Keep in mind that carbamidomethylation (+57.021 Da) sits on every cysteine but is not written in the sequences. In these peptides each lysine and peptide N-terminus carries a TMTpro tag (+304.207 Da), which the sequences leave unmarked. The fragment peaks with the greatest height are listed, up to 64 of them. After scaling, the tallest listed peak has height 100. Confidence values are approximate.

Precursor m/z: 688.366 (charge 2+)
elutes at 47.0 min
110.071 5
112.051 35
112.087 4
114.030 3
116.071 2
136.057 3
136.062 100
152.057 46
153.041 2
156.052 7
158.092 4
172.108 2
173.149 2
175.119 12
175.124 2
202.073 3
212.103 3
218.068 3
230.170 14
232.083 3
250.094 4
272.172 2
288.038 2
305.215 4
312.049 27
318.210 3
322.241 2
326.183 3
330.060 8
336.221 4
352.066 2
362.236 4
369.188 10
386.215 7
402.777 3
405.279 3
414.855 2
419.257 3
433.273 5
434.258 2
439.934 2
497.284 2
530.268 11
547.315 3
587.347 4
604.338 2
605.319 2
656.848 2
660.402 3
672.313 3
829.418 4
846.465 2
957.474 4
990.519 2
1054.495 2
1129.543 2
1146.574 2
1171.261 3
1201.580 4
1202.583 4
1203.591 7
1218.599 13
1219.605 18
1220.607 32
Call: NQGIEGSPGGR 90%
PTMs: only the fixed ones | Calculated monoisotopic mass: 1374.7176 Da | Bonds covered: 6 of 10 | Protein: Coiled-coil domain-containing protein 9B (CCDC9B, Q6ZUT6) | Protein's organism: Homo sapiens | Neutral mass: 1374.717 Da
Fragment assignments:
mz,ion
112.087,imm. R-NH3
158.092,y1-NH3+
175.119,y1+
305.215,intact tag
369.188,y4-NH3+
386.215,y4+
419.257,b1+
530.268,y6+
547.315,b2+
604.338,b3+
829.418,y9+
846.465,b5+
957.474,y10+
990.519,b7+

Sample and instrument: Species: Homo sapiens. The digest was prepared with trypsin. Acquisition: HCD on Orbitrap Exploris 480.